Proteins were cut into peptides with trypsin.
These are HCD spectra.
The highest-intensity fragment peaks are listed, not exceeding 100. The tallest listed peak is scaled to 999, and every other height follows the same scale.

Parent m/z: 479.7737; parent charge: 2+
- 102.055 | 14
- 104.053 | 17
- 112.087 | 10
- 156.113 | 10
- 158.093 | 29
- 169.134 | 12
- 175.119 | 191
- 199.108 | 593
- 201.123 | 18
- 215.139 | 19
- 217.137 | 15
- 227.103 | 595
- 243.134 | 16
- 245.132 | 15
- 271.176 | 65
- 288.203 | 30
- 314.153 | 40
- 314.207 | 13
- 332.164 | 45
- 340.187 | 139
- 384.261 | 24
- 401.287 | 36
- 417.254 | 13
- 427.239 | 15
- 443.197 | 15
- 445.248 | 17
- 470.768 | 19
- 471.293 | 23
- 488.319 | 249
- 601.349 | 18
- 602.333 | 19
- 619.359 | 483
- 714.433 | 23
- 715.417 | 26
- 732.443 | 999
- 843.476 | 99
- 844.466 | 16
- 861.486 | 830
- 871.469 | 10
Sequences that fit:
- PELMSLLR (confidence 99%)
Molecular formula: C42H75N11O12S
Calculated mass: 957.5317 Da
Mass error: +1.2 ppm
Bonds covered: 7 of 7
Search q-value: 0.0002
Peptide ends: one end was not made by the enzyme
Peaks accounted for: immonium E (102.055) | immonium M (104.053) | immonium R-NH3 (112.087) | y1-NH3 (158.093) | y1 (175.119) | a2 (199.108) | internal-SL (201.123) | internal-EL-CO (215.139) | internal-LM-CO (217.137) | b2 (227.103) | internal-EL (243.134) | internal-LM (245.132) | y2-NH3 (271.176) | y2 (288.203) | internal-LMS-H2O (314.153) | internal-SLL (314.207) | internal-LMS (332.164) | b3 (340.187) | y3-NH3 (384.261) | y3 (401.287) | internal-LMSL (445.248) | precursor-H2O^2+ (470.768) | y4-NH3 (471.293) | y4 (488.319) | y5-H2O (601.349) | y5-NH3 (602.333) | y5 (619.359) | y6-H2O (714.433) | y6-NH3 (715.417) | y6 (732.443) | y7-H2O (843.476) | y7-NH3 (844.466) | y7 (861.486)